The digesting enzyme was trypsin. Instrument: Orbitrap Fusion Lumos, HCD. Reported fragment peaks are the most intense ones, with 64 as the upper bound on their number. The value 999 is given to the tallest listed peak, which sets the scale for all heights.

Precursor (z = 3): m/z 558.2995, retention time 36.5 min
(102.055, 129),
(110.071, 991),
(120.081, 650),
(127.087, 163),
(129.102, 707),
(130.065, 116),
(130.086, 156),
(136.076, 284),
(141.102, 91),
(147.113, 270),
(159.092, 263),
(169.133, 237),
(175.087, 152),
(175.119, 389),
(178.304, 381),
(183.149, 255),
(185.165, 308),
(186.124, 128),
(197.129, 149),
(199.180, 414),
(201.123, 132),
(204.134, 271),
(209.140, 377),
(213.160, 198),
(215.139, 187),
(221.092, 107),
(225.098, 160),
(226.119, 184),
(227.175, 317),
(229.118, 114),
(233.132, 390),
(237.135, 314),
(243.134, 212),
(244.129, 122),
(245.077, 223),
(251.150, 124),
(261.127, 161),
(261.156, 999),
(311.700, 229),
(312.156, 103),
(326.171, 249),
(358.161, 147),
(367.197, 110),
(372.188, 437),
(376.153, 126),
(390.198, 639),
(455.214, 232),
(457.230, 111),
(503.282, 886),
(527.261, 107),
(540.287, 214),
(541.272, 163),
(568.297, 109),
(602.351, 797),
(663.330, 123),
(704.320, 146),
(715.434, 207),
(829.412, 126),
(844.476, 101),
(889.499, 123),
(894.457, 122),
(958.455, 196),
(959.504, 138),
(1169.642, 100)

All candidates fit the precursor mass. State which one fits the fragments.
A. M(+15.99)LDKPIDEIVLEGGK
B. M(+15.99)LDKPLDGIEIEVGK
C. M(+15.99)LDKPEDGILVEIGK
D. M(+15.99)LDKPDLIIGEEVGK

M(+15.99)LDKPIDEIVLEGGK, option A. Matches among the b and y ions: 14 for A, 8 for B, 5 for C and 7 for D.

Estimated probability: 0.99
Assigned peaks:
* 102.06 = Imm-E
* 129.10 = y1-H2O
* 130.09 = y1-NH3
* 147.11 = y1
* 186.12 = y2-H2O
* 197.13 = b2-CH4SO
* 204.13 = y2
* 233.13 = a2
* 244.13 = y3-NH3
* 261.13 = b2
* 261.16 = y3
* 312.16 = b3-CH4SO
* 326.17 = internal PID
* 358.16 = internal IDE
* 372.19 = y4-H2O
* 376.15 = b3
* 390.20 = y4
* 455.21 = internal PIDE
* 457.23 = internal DEIV
* 503.28 = y5
* 568.30 = internal PIDEI
* 602.35 = y6
* 715.43 = y7
* 829.41 = b7
* 844.48 = y8
* 894.46 = b8-CH4SO
* 958.46 = b8
* 959.50 = y9
* 1169.64 = y11